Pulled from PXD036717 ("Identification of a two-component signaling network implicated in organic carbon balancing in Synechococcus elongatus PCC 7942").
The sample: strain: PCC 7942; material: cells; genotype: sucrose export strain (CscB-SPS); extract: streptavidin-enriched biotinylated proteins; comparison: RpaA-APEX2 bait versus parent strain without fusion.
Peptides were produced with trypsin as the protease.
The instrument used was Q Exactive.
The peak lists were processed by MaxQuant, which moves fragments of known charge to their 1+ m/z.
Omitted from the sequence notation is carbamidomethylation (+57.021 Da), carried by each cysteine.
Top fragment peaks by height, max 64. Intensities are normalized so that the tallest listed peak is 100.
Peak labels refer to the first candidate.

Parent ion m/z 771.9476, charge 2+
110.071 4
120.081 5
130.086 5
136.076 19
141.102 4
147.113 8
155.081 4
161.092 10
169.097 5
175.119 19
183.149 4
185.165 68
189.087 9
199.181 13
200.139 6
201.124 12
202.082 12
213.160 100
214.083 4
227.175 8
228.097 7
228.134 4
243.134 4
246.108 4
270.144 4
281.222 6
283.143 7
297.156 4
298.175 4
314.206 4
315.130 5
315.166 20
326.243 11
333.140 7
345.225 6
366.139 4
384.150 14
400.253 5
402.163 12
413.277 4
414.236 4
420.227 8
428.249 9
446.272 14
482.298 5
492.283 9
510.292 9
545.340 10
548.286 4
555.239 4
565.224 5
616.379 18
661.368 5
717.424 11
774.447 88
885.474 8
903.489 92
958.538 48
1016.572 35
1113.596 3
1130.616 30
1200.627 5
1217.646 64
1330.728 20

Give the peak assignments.
175.119 [y1 +R]; 345.225 [y3 +AV]; 446.272 [y4 +T]; 545.340 [y5 +V]; 616.379 [y6 +A]; 717.424 [y7 +T]; 774.447 [y8 +G]; 903.489 [y9 +E]; 1016.572 [y10 +L]; 1130.616 [y11 +N]; 1217.646 [y12 +S]; 1330.728 [y13 +L]; 213.160 [b2 +VL]; 326.243 [b3 +L]; 413.277 [b4 +S]; 885.474 [y9-H2O]; 1113.596 [y11-NH3]; 1200.627 [y12-NH3]; 510.292 [b5-NH3]; 185.165 [a2]; 199.181 [int LL-CO]; 200.139 [int NL-CO]; 201.124 [int LS]; 202.082 [int SN]; 227.175 [int LL]; 228.134 [int NL]; 243.134 [int LE]; 297.156 [int LSN-H2O]; 314.206 [int LLS]; 315.166 [int LSN]; 428.249 [int LLSN]

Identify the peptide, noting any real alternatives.
VLLSNLEGTAVTAVR
Certainty: very high
Other possibilities: none

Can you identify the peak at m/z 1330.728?
The peak at m/z 1330.728 belongs to y13, i.e. the last 13 residues (LSNLEGTAVTAVR), charge 1+.

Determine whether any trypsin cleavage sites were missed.
Zero missed sites.

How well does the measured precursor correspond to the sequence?
Compared with the calculated m/z (771.9461), the error amounts to +1.9 ppm.

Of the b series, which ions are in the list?
b2, b3 and b4.